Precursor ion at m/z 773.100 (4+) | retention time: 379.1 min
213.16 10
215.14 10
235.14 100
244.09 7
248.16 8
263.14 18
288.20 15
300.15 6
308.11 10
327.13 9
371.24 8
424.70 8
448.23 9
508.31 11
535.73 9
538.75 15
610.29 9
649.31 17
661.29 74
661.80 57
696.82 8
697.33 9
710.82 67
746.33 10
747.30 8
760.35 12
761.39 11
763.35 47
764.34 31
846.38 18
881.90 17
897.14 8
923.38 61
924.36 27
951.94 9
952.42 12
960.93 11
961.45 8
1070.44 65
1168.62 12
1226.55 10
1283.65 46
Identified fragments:
288.20	y2
448.23	y3
649.31	y5
763.35	y6
923.38	y7
1070.44	y8
535.73	y8++
1226.55	y10
424.70	b8++
961.45	b9
538.75	b10++
661.29	b12++
710.82	b13++
760.35	b14++
846.38	b16++
881.90	b17++
960.93	b19++
746.33	y6-NH3
951.94	b19-H2O++
952.42	b19-NH3++
244.09	DGA internal
Likeliest peptide: SNHMIGHAIDMNVVDGATGVFC(+57.02)NSNC(+57.02)LR
Confidence: confident, 99%
Close rivals: n/a
Modifications: carbamidomethylation on C22 and carbamidomethylation on C26 | Calculated monoisotopic mass: 3088.3736 Da | Matched intensity: 55% | Cleavages seen: 16 of 27 | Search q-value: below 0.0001 | Source protein: Peptidase M15C domain-containing protein (TRIADDRAFT_64380, B3SC14) | Residues: 161-188 | Precursor neutral mass: 3088.371 Da | Residues whose order the peaks leave open: S1-A8, M11-N12, D15-G16, S24-N25, L27-R28

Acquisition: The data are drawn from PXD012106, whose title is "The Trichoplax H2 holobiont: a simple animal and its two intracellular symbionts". The sample derives from Trichoplax sp. H2. Conditions of this sample: material: whole animals. Digestion protease: trypsin. Measured on Q Exactive (HCD).